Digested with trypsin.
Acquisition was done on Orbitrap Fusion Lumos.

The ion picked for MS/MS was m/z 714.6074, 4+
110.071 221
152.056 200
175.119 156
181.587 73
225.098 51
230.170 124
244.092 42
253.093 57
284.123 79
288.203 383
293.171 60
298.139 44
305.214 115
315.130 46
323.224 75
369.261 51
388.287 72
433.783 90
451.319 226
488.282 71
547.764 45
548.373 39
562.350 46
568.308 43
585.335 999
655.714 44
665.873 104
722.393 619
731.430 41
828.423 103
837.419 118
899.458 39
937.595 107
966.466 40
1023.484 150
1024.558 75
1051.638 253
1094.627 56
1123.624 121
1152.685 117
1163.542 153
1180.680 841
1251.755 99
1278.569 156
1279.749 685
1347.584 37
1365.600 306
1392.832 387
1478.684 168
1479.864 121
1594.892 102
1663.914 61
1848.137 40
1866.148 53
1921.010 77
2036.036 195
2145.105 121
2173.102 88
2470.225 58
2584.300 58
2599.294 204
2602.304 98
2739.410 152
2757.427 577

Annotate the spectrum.
175.12 (y1 +R); 288.20 (y2 +L); 488.28 (y4 +AE); 585.34 (y5 +P); 293.17 (y5^2); 722.39 (y6 +H); 837.42 (y7 +D); 966.47 (y8 +E); 1023.48 (y9 +G); 547.76 (y10^2 +A); 369.26 (b1^2 +(tmtpro)-K(tmtpro)); 433.78 (b2^2 +E); 937.60 (b3 +A); 1051.64 (b4 +N); 1180.68 (b5 +E); 1279.75 (b6 +V); 1392.83 (b7 +L); 1479.86 (b8 +S); 1594.89 (b9 +D); 568.31 (y5-17); 1163.54 (y11-98); 1278.57 (y12-98); 1365.60 (y13-98); 1478.68 (y14-98); 731.43 (b8-18^2); 1663.91 (b10-98); 1921.01 (b13-98); 2036.04 (b14-98); 2173.10 (b15-98); 2470.23 (b18-98); 1152.69 (a5); 1251.76 (a6); 225.10 (int DH-28); 244.09 (int NE); 253.09 (int DH); 298.14 (int PAE); 315.13 (int EAN); 110.07 (imm. H); 305.21 (cleaved tag)

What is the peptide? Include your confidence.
{"(tmtpro)-K(tmtpro)EANEVLSDS(ph)AGEDHPAELR": "almost certain, 99%"}

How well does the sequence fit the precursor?
Theory gives m/z 714.6072; the error is then +0.3 ppm.

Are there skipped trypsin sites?
The missed-cleavage count is 1, with no cut after K1.